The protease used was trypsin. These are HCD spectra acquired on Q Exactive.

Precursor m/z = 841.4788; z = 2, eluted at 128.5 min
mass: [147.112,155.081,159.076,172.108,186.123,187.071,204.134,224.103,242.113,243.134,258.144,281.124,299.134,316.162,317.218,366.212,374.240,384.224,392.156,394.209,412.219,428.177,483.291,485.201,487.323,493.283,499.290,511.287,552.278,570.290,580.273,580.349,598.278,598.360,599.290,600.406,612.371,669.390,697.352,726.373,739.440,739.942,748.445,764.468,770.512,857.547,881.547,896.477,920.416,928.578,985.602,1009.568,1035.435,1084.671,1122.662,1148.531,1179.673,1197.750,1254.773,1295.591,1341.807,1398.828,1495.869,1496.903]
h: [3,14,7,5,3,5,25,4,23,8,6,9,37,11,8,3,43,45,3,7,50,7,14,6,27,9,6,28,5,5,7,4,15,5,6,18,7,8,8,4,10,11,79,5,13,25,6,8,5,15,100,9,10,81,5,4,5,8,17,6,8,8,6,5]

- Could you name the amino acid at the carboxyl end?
  K = lysine.

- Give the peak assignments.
  y1 = 147.112, int. PG = 155.081, a2 = 159.076, y2-H2O = 186.123, b2 = 187.071, y2 = 204.134, int. PGS-H2O = 224.103, int. PGS = 242.113, int. SGI = 258.144, int. PGSG = 299.134, y3 = 317.218, y4 = 374.240, int. PGSGI = 412.219, b5 = 428.177, b6 = 485.201, y5 = 487.323, int. PGSGIV = 511.287, a7 = 570.290, b7-H2O = 580.273, b7 = 598.278, y6 = 600.406, b8 = 697.352, y17-H2O^2 = 739.440, y17-H2O^2 13C = 739.942, y17^2 = 748.445, y8 = 770.512, y9 = 857.547, y10 = 928.578, y11 = 985.602, y12 = 1084.671, y13 = 1197.750, y14 = 1254.773, y15 = 1341.807, y16 = 1398.828, y17 = 1495.869

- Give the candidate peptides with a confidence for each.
  #1 GEPGSGIVGASGLLLGLGK: 0.99